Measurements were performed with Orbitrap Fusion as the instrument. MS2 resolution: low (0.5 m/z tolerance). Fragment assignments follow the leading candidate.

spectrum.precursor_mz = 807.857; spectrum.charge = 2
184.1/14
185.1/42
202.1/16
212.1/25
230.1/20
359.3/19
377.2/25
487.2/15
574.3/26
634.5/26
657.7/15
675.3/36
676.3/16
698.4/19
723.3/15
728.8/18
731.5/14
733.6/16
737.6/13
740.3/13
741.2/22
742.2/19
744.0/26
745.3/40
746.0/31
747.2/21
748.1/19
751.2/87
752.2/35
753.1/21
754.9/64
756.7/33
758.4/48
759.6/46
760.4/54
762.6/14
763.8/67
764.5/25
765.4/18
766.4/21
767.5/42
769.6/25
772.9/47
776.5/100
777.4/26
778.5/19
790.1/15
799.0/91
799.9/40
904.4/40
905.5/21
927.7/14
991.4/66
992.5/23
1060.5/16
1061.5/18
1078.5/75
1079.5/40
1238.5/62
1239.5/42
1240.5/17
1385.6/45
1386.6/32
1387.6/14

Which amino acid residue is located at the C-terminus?
Residue: arginine (R).

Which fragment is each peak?
185.1 -> y1; 487.2 -> y4; 574.3 -> y5; 675.3 -> y6; 776.5 -> y7; 904.4 -> y8; 991.4 -> y9; 1078.5 -> y10; 1238.5 -> y11; 1385.6 -> y12; 744.0 -> y13²⁺; 230.1 -> b2; 377.2 -> b3; 1060.5 -> y10-H2O; 1061.5 -> y10-NH3; 212.1 -> b2-H2O; 202.1 -> a2; 799.0 -> precursor-H2O²⁺; 676.3 -> y6+i; 777.4 -> y7+i; 905.5 -> y8+i; 992.5 -> y9+i; 1079.5 -> y10+i; 1239.5 -> y11+i; 1386.6 -> y12+i

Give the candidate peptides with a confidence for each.
QTFC[+57.0215]SSQTTSNTSR[+10.0083], 99%

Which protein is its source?
DNA-directed RNA polymerase III subunit RPC5 (POLR3E, Q9NVU0), residues 100 to 113.

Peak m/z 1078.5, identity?
m/z 1078.5: y10, the last 10 residues (SSQTTSNTSR), charge 1+.